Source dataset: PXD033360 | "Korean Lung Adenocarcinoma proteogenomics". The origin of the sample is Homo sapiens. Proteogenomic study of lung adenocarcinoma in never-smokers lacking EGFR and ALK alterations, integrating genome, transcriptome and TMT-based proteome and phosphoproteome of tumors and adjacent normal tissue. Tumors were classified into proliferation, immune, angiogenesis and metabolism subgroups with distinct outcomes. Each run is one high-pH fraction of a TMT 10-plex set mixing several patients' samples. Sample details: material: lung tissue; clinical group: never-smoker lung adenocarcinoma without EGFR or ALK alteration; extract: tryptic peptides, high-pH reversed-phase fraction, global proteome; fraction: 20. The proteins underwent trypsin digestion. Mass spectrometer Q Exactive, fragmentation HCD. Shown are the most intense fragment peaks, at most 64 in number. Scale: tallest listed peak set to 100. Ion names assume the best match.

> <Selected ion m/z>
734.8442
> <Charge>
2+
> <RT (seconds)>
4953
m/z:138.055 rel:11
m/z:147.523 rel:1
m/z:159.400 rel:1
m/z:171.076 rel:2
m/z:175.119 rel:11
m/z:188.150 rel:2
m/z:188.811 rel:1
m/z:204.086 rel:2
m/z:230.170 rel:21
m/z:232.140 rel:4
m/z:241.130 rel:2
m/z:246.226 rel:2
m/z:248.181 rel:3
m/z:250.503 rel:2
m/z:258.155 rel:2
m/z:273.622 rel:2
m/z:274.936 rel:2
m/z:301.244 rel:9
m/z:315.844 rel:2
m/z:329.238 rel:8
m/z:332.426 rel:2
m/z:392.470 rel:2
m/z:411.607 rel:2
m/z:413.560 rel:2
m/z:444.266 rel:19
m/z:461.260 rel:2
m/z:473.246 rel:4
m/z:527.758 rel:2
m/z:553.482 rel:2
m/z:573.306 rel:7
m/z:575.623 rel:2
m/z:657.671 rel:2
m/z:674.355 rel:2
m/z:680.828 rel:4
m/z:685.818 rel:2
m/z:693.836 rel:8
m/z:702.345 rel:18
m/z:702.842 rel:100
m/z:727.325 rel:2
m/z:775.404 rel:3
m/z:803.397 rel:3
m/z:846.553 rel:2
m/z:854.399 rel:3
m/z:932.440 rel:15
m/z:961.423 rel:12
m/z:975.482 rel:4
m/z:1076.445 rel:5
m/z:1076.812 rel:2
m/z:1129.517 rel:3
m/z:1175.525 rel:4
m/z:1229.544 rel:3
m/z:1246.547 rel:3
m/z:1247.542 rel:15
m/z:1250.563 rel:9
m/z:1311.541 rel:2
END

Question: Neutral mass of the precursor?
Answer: It is 1467.674 Da, since (m/z − 1.00728) × 2 gives that value.

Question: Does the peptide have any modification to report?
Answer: Yes, it has a TMT 6/10/11-plex tag on the N-terminus and oxidation on M9.

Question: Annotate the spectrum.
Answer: 175.119 is y1 | 230.170 is cleaved tag | 258.155 is y2-CH4SO | 301.244 is a1 | 329.238 is b1 | 444.266 is b2 | 473.246 is y4-CH4SO | 573.306 is b3 | 674.355 is a4 | 702.345 is b4 | 702.842 is parent-CH4SO^2+ | 775.404 is a5 | 803.397 is b5 | 932.440 is b6 | 961.423 is y8-CH4SO | 1076.445 is y9-CH4SO | 1129.517 is b8-H2O

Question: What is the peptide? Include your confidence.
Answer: (tmt)-VDEETENTM(ox)R
Certainty: firm, 99%
Competing matches: none

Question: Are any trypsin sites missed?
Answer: No missed sites.